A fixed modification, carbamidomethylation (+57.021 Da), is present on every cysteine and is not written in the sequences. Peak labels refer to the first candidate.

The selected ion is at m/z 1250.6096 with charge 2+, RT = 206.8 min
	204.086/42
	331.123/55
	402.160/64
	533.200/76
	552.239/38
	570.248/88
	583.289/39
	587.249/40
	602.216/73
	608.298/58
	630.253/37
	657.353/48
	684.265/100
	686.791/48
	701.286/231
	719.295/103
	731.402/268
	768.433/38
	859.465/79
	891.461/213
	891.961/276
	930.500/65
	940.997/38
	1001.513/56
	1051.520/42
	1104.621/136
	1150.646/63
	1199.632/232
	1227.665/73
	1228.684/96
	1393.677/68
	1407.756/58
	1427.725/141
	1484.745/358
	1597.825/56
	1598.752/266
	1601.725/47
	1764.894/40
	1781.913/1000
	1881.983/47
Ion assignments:
- 731.402: y7
- 859.465: y8 +Q
- 930.500: y9 +A
- 1199.632: y12 +PTA
- 1427.725: y14 +PM
- 1484.745: y15 +G
- 1597.825: y16 +L
- 1781.913: y18 +PS
- 891.461: y18++
- 940.997: y19++ +V
- 533.200: b5
- 719.295: b7 +SV
- 1764.894: y18-NH3
- 602.216: b6-H2O
- 701.286: b7-H2O
- 331.123: int SEN
- 402.160: int SENA
- 583.289: int PSLGPM
- 891.961: y18++ 13C
What it could be:
1. MSENASVPSLGPMPTAAQPSTTGIR	90%
Modified residues: none
Elemental formula: C104H174N30O37S2
Precursor error: -2.0 ppm
Share of listed intensity explained: 70%
Bonds covered: 10 of 24

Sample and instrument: Taxon: Homo sapiens. Recorded for this sample: strain: K562; treatment: none (nuclear proteome); extract: nuclear extract, FASP digest; method: label-free, SAX fractionation; fraction: SAX pH 11. Fragmentation type: HCD.